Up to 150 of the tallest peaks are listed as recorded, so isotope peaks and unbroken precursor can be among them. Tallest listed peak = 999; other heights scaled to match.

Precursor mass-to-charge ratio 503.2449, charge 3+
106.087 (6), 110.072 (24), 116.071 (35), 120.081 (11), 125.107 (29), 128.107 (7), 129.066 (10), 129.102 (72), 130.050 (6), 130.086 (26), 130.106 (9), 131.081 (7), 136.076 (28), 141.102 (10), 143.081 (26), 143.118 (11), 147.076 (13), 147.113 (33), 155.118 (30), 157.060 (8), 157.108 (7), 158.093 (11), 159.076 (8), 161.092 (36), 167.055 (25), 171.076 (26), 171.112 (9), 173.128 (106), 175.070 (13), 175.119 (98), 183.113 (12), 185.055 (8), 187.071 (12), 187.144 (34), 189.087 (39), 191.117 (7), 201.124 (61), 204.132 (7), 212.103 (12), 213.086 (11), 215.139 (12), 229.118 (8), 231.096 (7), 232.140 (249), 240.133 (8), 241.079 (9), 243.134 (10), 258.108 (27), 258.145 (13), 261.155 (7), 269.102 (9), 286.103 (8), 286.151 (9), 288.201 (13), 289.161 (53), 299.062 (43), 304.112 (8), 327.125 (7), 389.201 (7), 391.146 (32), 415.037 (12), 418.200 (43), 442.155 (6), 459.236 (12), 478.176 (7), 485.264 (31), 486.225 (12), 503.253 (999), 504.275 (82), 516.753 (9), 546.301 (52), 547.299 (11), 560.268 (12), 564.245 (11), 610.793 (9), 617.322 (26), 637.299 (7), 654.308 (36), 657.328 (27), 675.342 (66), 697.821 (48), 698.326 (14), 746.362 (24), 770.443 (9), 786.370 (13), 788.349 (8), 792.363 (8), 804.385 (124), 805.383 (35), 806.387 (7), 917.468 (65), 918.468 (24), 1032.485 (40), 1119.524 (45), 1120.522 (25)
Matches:
* LSSTSDIEEKENR, 99%
Modifications: none; Elemental formula: C60H102N18O27; Precursor error: -2.2 ppm; Matched intensity: 38%; Cleavages seen: 12 of 12; Protein: Protein phosphatase 1 regulatory subunit 12B (Ppp1r12b, Q8BG95); Location: 501-513; Organism: Mus musculus; Neutral mass: 1506.713 Da; Residues the ladder does not order: none
Identified fragments: y1 = 175.119, y2 = 289.161, y3 = 418.200, y4 = 546.301, y5 = 675.342, y6 = 804.385, y7 = 917.468, y7++ = 459.236, y8 = 1032.485, y8++ = 516.753, y9 = 1119.524, y9++ = 560.268, y10++ = 610.793, y11++ = 654.308, y12++ = 697.821, b2 = 201.124, b4 = 389.201, y1-H2O = 157.108, y1-NH3 = 158.093, y5-H2O = 657.328, y6-H2O = 786.370, b2-H2O = 183.113, a2 = 173.128, internal SS-CO = 147.076, internal SS-H2O = 157.060, internal ST-CO = 161.092, internal ST-H2O = 171.076, internal SS = 175.070, internal ST = 189.087, internal IE-CO = 215.139, internal DI = 229.118, internal EK-H2O = 240.133, internal IE = 243.134, internal EK = 258.145, internal TSD-H2O = 286.103, internal TSD = 304.112, internal STSD = 391.146, y12++ M+1 = 698.326, y6 M+1 = 805.383, y6 M+2 = 806.387, y7 M+1 = 918.468, y9 M+1 = 1120.522

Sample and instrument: Origin (species): Mus musculus. Conditions of this sample: material: whole brain lysate immunoprecipitate; treatment: anti-Gαo IP, GTPγS; dose: 100 µM nucleotide; extract: gel plug in-gel tryptic digest. The peptides result from digestion with trypsin. Instrument and fragmentation method: Q Exactive Plus, HCD.